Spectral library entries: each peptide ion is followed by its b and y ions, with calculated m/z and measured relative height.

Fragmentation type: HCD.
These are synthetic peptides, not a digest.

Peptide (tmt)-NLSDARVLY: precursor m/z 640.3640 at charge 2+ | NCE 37
<pre>
* 182.081 | 4 y1
* 295.165 | 6 y2
* 344.213 | 20 b1
* 443.751 | 27 b6^2
* 457.297 | 11 b2
* 493.285 | 6 b7^2
* 544.329 | 12 b3
* 549.827 | 8 b8^2
* 550.335 | 6 y4
* 621.372 | 100 y5
* 659.356 | 94 b4
* 730.393 | 12 b5
* 736.399 | 3 y6
* 823.431 | 9 y7
* 936.515 | 9 y8
</pre>

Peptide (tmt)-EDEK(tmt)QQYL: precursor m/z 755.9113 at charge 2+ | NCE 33
<pre>
* 132.102 | 1 y1
* 295.165 | 4 y2
* 359.213 | 13 b1
* 423.224 | 2 y3
* 474.240 | 38 b2
* 480.774 | 14 b4^2
* 544.803 | 30 b5^2
* 603.282 | 15 b3
* 608.832 | 100 b6^2
* 690.364 | 81 b7^2
* 908.540 | 9 y5
* 960.540 | 2 b4
* 1037.583 | 19 y6
* 1088.599 | 4 b5
* 1152.610 | 9 y7
</pre>

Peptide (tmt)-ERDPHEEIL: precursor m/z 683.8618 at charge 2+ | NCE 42
<pre>
* 132.102 | 4 y1
* 245.186 | 5 y2
* 359.213 | 10 b1
* 432.730 | 46 b5^2
* 497.251 | 87 b6^2
* 515.314 | 23 b2
* 561.773 | 100 b7^2
* 618.315 | 9 b8^2
* 630.341 | 82 b3
* 640.330 | 5 y5
* 727.394 | 5 b4
* 737.383 | 7 y6
* 864.453 | 9 b5
* 1008.511 | 7 y8
* 1122.538 | 6 b7
</pre>

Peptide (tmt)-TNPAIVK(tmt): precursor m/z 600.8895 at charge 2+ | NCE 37
<pre>
* 331.218 | 39 b1
* 376.276 | 100 y1
* 445.261 | 65 b2
* 475.344 | 43 y2
* 588.428 | 25 y3
* 613.351 | 34 b4
* 659.465 | 14 y4
* 726.435 | 41 b5
* 756.518 | 75 y5
* 825.503 | 17 b6
* 870.561 | 17 y6
</pre>

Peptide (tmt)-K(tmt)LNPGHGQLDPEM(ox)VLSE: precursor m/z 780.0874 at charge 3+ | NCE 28
<pre>
* 148.060 | 3 y1
* 235.092 | 14 y2
* 348.177 | 5 y3
* 407.781 | 3 b3^2
* 447.245 | 2 y4
* 553.348 | 6 b6^2
* 581.858 | 2 b7^2
* 645.888 | 8 b8^2
* 702.430 | 17 b9^2
* 759.943 | 100 b10^2
* 814.555 | 3 b3
* 820.376 | 3 y7
* 872.991 | 12 b12^2
* 946.509 | 19 b13^2
* 996.043 | 11 b14^2
* 1052.585 | 3 b15^2
</pre>

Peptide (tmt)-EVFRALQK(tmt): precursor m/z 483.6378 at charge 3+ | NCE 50
<pre>
* 359.213 | 100 b1
* 376.276 | 36 y1
* 381.229 | 13 b4^2
* 416.748 | 2 b5^2
* 458.281 | 73 b2
* 473.290 | 1 b6^2
* 504.334 | 21 y2
* 545.850 | 2 y7^2
* 605.350 | 26 b3
* 617.418 | 8 y3
* 688.456 | 9 y4
* 761.451 | 3 b4
</pre>

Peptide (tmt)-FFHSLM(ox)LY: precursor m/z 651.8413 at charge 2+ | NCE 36
<pre>
* 182.081 | 5 y1
* 295.165 | 6 y2
* 374.703 | 100 b4^2
* 377.239 | 15 b1
* 431.245 | 31 b5^2
* 442.201 | 3 y3
* 504.762 | 57 b6^2
* 524.307 | 47 b2
* 561.304 | 1 b7^2
* 661.366 | 34 b3
* 748.398 | 38 b4
* 861.482 | 15 b5
* 1008.517 | 3 b6
</pre>

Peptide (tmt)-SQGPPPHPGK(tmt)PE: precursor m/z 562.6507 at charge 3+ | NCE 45
<pre>
* 245.113 | 9 y2
* 317.202 | 2 b1
* 378.726 | 2 y5^2
* 445.261 | 6 b2
* 502.282 | 100 b3
* 599.335 | 7 b4
* 602.371 | 3 y3
* 659.393 | 7 y4
* 696.388 | 2 b5
* 756.445 | 18 y5
* 930.500 | 1 b7
</pre>

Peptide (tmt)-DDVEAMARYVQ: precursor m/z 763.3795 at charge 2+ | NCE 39
<pre>
* 147.076 | 40 y1
* 246.145 | 14 y2
* 345.197 | 44 b1
* 409.208 | 2 y3
* 460.224 | 100 b2
* 559.292 | 66 b3
* 565.309 | 6 y4
* 636.346 | 6 y5
* 640.811 | 10 b9^2
* 688.335 | 50 b4
* 690.345 | 9 b10^2
* 759.372 | 62 b5
* 767.387 | 4 y6
* 838.424 | 20 y7
* 890.413 | 24 b6
* 961.450 | 12 b7
* 967.467 | 7 y8
* 1066.535 | 25 y9
* 1181.562 | 14 y10
</pre>

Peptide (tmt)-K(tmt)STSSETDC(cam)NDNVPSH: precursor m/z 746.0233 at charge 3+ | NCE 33
<pre>
* 156.077 | 44 y1
* 243.109 | 12 y2
* 294.218 | 1 b1^2
* 340.162 | 97 y3
* 388.258 | 2 b3^2
* 431.774 | 3 b4^2
* 439.230 | 4 y4
* 475.290 | 1 b5^2
* 539.811 | 9 b6^2
* 553.273 | 3 y5
* 587.428 | 2 b1
* 590.335 | 6 b7^2
* 647.848 | 27 b8^2
* 727.864 | 7 b9^2
* 784.885 | 8 b10^2
* 842.398 | 58 b11^2
* 899.420 | 100 b12^2
* 942.373 | 1 y8
* 948.954 | 59 b13^2
* 1040.996 | 3 b15^2
* 1078.615 | 1 b6
* 1179.662 | 1 b7
* 1294.689 | 2 b8
</pre>

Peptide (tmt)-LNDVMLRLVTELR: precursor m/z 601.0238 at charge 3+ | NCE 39
<pre>
* 175.119 | 59 y1
* 288.203 | 47 y2
* 343.254 | 11 b1
* 417.246 | 4 y3
* 443.777 | 2 y7^2
* 457.297 | 10 b2
* 518.293 | 19 y4
* 536.313 | 15 b7^2
* 565.839 | 3 y9^2
* 572.324 | 100 b3
* 592.855 | 6 b8^2
* 615.374 | 77 y10^2
* 617.362 | 23 y5
* 642.389 | 9 b9^2
* 671.393 | 41 b4
* 672.887 | 4 y11^2
* 692.913 | 12 b10^2
* 729.909 | 10 y12^2
* 730.446 | 36 y6
* 757.434 | 50 b11^2
* 802.433 | 31 b5
* 813.976 | 14 b12^2
* 915.517 | 8 b6
* 1071.618 | 2 b7
</pre>

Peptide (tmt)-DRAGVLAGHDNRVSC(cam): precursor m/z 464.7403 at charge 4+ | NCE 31
<pre>
* 179.048 | 20 y1
* 251.153 | 2 b2^2
* 266.081 | 8 y2
* 345.197 | 2 b1
* 364.716 | 2 b5^2
* 369.547 | 11 b9^3
* 407.889 | 15 b10^3
* 421.258 | 8 b6^2
* 444.193 | 12 y7^2
* 445.904 | 2 b11^3
* 456.777 | 11 b7^2
* 472.704 | 4 y8^2
* 485.288 | 100 b8^2
* 497.937 | 17 b12^3
* 504.588 | 2 y14^3
* 508.222 | 2 y9^2
* 521.250 | 2 y4
* 530.960 | 5 b13^3
* 553.817 | 4 b9^2
* 559.971 | 20 b14^3
* 564.764 | 4 y10^2
* 611.331 | 6 b10^2
* 635.293 | 18 y5
* 668.352 | 1 b11^2
* 750.320 | 27 y6
</pre>

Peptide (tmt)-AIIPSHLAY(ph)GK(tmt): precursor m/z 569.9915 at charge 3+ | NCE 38
<pre>
* 301.207 | 11 b1
* 338.667 | 2 y3^2
* 374.186 | 12 y4^2
* 376.276 | 35 y1
* 414.291 | 37 b2
* 424.763 | 62 b6^2
* 430.728 | 11 y5^2
* 433.297 | 37 y2
* 481.305 | 16 b7^2
* 499.257 | 11 y6^2
* 516.824 | 10 b8^2
* 527.375 | 85 b3
* 542.773 | 2 y7^2
* 591.299 | 8 y8^2
* 624.428 | 5 b4
* 638.339 | 4 b9^2
* 676.327 | 46 y3
* 711.460 | 97 b5
* 747.364 | 100 y4
* 848.519 | 8 b6
* 860.448 | 34 y5
* 1084.539 | 2 y7
* 1181.592 | 3 y8
</pre>